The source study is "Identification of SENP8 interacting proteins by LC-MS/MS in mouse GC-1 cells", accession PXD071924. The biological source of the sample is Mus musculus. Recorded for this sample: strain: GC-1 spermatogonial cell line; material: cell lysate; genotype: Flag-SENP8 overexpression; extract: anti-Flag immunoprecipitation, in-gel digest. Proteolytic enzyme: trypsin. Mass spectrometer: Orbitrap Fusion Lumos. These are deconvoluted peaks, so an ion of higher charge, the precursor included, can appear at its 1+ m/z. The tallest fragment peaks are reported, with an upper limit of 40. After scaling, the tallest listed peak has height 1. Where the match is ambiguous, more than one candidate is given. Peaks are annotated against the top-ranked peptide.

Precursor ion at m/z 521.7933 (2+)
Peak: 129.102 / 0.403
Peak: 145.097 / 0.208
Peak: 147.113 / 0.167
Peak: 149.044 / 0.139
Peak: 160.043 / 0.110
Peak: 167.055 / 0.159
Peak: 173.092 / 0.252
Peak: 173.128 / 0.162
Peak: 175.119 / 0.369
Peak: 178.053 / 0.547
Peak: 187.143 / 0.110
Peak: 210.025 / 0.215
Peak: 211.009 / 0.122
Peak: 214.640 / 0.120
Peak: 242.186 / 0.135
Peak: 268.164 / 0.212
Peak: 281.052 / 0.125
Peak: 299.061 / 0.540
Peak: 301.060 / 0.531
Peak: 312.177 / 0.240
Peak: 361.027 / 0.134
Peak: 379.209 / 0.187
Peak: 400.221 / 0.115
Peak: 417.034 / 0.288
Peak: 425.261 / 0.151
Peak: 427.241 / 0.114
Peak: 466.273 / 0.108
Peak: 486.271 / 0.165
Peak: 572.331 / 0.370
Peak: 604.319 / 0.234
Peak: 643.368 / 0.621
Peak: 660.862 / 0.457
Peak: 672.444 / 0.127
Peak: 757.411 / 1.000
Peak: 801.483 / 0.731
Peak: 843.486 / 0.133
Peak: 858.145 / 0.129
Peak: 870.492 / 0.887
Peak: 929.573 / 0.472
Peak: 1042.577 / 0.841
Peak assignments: 145.097 = a2, 173.092 = b2, 175.119 = y1, 268.164 = b3-H2O, 312.177 = y2, 379.209 = y6 2+, 400.221 = b4, 425.261 = y3, 427.241 = y7-NH3 2+, 486.271 = y8 2+, 572.331 = y4, 643.368 = y5, 757.411 = y6, 870.492 = y7, 1042.577 = prec
ID: ATLNAFLHR - 99%
Elemental formula: C47H75N15O12
Calculated monoisotopic mass: 1041.5720 Da
Bonds covered: 8 of 8
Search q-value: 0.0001
Protein: ATPase family AAA domain-containing protein 3A (Atad3a, Q925I1)
Residues: 430-438
Species: Mus musculus
Precursor neutral mass: 1041.572 Da